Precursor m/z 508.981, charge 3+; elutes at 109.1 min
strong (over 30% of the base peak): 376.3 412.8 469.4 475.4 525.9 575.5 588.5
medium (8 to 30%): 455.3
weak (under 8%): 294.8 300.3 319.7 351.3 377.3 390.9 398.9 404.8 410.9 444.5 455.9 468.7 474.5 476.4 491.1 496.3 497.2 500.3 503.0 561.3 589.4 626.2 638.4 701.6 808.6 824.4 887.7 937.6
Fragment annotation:
376.3	y1
475.4	y2
588.5	y3
701.6	y4
887.7	y5
444.5	y5++
638.4	b4
319.7	b4++
824.4	b5
412.8	b5++
937.6	b6
469.4	b6++
525.9	b7++
575.5	b8++
377.3	y1 isotope
476.4	y2 isotope
589.4	y3 isotope
Candidates:
#1 (+229.16)-EHAAWLLVK(+229.16) (secure, 99%)
Modified residues: a TMT 6/10/11-plex tag on the N-terminus and a TMT 6/10/11-plex tag on K9
Elemental formula: C67[13C]8H119N15[15N]2O16
Calculated mass: 1523.9230 Da
Matched intensity: 89%
Organism: Homo sapiens
Measured neutral mass: 1523.921 Da
Order taken from the database: E1-A4

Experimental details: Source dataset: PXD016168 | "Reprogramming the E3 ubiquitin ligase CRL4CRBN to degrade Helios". The sample was sourced from Homo sapiens. Recorded for this sample: run type: fraction series; strain: Jurkat; material: cells; health: T-cell acute lymphoblastic leukemia cell line; time: 4 hours; tmt channels: vehicle (DMSO) x3, ALV1 1 µM, ALV2 1 µM; fraction: 22. The protein sample was treated with trypsin for digestion. Spectra from Orbitrap Fusion Lumos, fragmentation method CID. Low-resolution MS/MS; allow 0.5 m/z on fragment masses.